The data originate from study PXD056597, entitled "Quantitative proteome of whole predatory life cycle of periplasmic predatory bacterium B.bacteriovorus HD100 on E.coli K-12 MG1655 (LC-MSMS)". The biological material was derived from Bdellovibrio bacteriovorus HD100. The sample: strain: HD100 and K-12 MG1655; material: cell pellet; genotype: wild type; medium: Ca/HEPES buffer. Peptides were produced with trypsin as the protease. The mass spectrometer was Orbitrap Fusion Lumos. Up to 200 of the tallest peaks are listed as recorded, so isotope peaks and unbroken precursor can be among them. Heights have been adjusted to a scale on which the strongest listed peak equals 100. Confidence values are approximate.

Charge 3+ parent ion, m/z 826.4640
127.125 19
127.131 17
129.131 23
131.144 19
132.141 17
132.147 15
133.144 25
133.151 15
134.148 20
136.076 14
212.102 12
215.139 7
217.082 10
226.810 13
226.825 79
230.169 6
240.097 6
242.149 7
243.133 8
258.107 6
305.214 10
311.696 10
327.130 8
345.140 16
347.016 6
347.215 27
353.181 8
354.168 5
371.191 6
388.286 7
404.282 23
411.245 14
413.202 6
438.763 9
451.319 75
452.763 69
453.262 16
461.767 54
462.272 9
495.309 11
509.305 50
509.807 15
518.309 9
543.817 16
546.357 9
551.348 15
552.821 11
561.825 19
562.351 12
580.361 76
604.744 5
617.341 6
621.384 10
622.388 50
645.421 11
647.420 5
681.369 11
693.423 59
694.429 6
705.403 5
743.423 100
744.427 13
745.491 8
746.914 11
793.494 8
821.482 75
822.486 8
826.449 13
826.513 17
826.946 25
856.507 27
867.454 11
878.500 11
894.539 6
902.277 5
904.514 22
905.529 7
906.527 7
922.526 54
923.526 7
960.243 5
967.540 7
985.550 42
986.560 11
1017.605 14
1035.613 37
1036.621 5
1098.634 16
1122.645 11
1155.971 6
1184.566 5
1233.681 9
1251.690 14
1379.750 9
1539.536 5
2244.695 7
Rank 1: [TMTpro]-VFAAQTLSEQIELYEK[TMTpro] (confidence 99%)
Mods: a TMTpro tag on the N-terminus and a TMTpro tag on K16
Chemical formula: C101[13C]14H183N21[15N]4O34
Monoisotopic mass: 2476.3710 Da
Mass error: -0.3 ppm
Explained intensity: 61%
Cleavages seen: 15 of 15
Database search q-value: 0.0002
From protein: Putative transferase (Bd3156, Q6MIJ9)
Position in protein: 158-173
Species: Bdellovibrio bacteriovorus
Neutral mass: 2476.370 Da
Residues the ladder does not order: none
Assigned peaks: reporter ion 127.125, reporter ion 127.131, reporter ion 129.131, reporter ion 131.144, reporter ion 132.141, reporter ion 132.147, reporter ion 133.144, reporter ion 133.151, reporter ion 134.148, Imm-Y 136.076, TL internal 215.139, SE internal 217.082, EQ-H2O internal 240.097, QI internal 242.149, IE internal 243.133, EQ internal 258.107, whole tag 305.214, SEQ-H2O internal 327.130, SEQ internal 345.140, EQI-H2O internal 353.181, EQI internal 371.191, b1 404.282, y1 451.319, b2 551.348, y2-H2O 562.351, y2 580.361, b3 622.388, b4 693.423, b4 M+1 694.429, y3 743.423, y3 M+1 744.427, b5 821.482, b5 M+1 822.486, y4 856.507, a6 894.539, b6-H2O 904.514, b6 922.526, b6 M+1 923.526, y5-H2O 967.540, y5 985.550, y5 M+1 986.560, b7-H2O 1017.605, b7 1035.613, b7 M+1 1036.621, y6 1098.634, b8 1122.645, b9-H2O 1233.681, b9 1251.690, b10 1379.750